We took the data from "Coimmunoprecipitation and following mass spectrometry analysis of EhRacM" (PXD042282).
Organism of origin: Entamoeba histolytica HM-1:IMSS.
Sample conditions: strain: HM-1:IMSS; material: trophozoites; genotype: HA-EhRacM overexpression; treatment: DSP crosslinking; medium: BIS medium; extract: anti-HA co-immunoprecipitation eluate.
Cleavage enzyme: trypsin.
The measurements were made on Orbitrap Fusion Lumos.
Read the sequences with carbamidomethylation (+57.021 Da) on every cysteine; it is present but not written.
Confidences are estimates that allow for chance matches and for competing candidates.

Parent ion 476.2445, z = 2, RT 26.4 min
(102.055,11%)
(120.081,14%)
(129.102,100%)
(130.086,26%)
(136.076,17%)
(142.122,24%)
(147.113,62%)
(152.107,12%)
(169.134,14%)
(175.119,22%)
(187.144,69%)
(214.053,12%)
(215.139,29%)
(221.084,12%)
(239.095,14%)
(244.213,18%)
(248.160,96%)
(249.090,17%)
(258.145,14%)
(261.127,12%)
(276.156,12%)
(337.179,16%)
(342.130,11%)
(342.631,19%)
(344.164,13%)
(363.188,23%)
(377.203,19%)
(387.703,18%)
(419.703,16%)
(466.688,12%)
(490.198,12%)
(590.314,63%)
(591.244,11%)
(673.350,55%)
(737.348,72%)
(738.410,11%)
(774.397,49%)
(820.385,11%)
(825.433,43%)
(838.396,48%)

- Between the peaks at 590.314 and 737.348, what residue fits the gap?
  The peaks are 147.034 apart, matching methionine (M) with oxidation with residue mass 147.035.

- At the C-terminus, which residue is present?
  Lysine, symbol K.

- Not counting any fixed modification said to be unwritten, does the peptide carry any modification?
  Yes (oxidation on M3).

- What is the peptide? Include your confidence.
  LTM[+15.9949]LNDTK
How sure: secure, 99%
Lower-ranked matches: none in contention

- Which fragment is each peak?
  y1-H2O+ (129.102); y2+ (248.160); y6+ (737.348); a2+ (187.144); y5+ (590.314); y1+ (147.113); y6-CH4SO+ (673.350); y7-CH4SO+ (774.397); y7+ (838.396); b2+ (215.139); y1-NH3+ (130.086); y3+ (363.188); y7-CH4SO++ (387.703); int. TM[+15.9949] (249.090); y7++ (419.703); b3-H2O+ (344.164); int. M[+15.9949]LND (490.198); int. M[+15.9949]L (261.127); y7-H2O+ (820.385)

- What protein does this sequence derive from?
  Proteasome subunit alpha type (EHI_163650, C4M3U5), residues 214 to 221; the same sequence is also encoded elsewhere (other genes: 1).

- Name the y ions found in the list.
  y1, y2, y3, y5, y6 and y7.

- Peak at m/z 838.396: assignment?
  m/z 838.396 = y7+; the last 7 residues (TMLNDTK), charge 1+.

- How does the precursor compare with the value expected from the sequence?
  By calculation the m/z is 476.2444, which means an error of +0.2 ppm.